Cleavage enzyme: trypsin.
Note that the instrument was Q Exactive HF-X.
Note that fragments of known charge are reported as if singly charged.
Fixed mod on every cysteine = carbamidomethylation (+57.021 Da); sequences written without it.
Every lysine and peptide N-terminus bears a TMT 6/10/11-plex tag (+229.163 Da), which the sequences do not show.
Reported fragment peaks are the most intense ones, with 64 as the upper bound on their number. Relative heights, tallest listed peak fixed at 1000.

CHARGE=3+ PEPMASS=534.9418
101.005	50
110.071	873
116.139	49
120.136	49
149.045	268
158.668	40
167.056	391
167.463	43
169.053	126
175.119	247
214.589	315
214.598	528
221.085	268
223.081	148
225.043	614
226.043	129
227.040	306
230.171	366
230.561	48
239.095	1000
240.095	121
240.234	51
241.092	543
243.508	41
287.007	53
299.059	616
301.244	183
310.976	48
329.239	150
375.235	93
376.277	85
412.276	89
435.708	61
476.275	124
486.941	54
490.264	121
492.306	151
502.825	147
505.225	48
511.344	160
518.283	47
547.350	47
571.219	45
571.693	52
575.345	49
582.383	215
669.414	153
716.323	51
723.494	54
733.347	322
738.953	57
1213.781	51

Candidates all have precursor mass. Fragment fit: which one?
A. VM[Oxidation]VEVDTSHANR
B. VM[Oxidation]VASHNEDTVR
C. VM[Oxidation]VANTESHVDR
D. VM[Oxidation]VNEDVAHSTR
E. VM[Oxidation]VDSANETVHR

(B)
Compare the matched b and y ions: 4 for A, 8 for B, 4 for C, 4 for D and 4 for E.

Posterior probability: 99%
Peak identities:
110.071 → Imm-H
175.119 → y1+
230.171 → tag ion
301.244 → a1+
329.239 → b1+
375.235 → y3+
412.276 → b2-CH4SO+
435.708 → y7++
476.275 → b2+
490.264 → y4+
511.344 → b3-CH4SO+
547.350 → a3+
575.345 → b3+
582.383 → b4-CH4SO+
669.414 → b5-CH4SO+
716.323 → y6-NH3+
733.347 → y6+